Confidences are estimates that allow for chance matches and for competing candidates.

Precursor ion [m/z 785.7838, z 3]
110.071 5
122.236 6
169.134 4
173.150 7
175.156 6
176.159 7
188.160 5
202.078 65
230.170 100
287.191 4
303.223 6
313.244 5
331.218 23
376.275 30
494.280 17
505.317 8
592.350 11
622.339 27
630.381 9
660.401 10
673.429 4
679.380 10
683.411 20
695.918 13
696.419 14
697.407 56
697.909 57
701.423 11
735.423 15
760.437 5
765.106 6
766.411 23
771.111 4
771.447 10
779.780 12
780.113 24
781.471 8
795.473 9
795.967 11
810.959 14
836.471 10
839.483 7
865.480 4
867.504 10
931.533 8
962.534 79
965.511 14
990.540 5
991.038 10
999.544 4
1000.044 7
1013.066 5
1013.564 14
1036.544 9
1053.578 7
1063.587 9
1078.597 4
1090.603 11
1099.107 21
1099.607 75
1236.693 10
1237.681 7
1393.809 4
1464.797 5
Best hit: (+229.16)-TYQLTEAK(+229.16)PVSSSEK(+229.16)
Confidence: 0.99
Modified residues: a TMT 6/10/11-plex tag on the N-terminus, a TMT 6/10/11-plex tag on K8 and a TMT 6/10/11-plex tag on K15; Elemental formula: C96[13C]12H178N21[15N]3O33; Calculated monoisotopic mass: 2354.3302 Da; Intensity explained: 63%; Backbone bonds with an ion: 14 of 14; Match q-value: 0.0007; Source protein: Lipoprotein (EU348_12890, A0A411DP01); Position in protein: 23-37; Measured neutral mass: 2354.330 Da; Residues the ladder does not order: none
Interpreted peaks:
- y1, 376.28
- y2, 505.32
- y3, 592.35
- y4, 679.38
- y5, 766.41
- y6, 865.48
- y7, 962.53
- y8²⁺, 660.40
- y9²⁺, 695.92
- y10²⁺, 760.44
- y11²⁺, 810.96
- y12²⁺, 867.50
- y13²⁺, 931.53
- y14²⁺, 1013.07
- b1, 331.22
- b2, 494.28
- b3, 622.34
- b4, 735.42
- b5, 836.47
- b6, 965.51
- b7, 1036.54
- b8, 1393.81
- b8²⁺, 697.41
- b10²⁺, 795.47
- b14²⁺, 990.54
- a1, 303.22
- p-H2O³⁺, 779.78
- p-NH3³⁺, 780.11
- cleaved tag, 230.17
- y9²⁺ 13C, 696.42
- b8²⁺ 13C, 697.91
- b14²⁺ 13C, 991.04

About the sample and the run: The sample analysed here came from Chryseobacterium sp. P567. Sample conditions: strain: WX1; material: cells; time: 24 h; medium: doxycycline degradation medium. Digestion of the proteins employed trypsin. The instrument in this experiment was Orbitrap Exploris 480; ions were fragmented by HCD.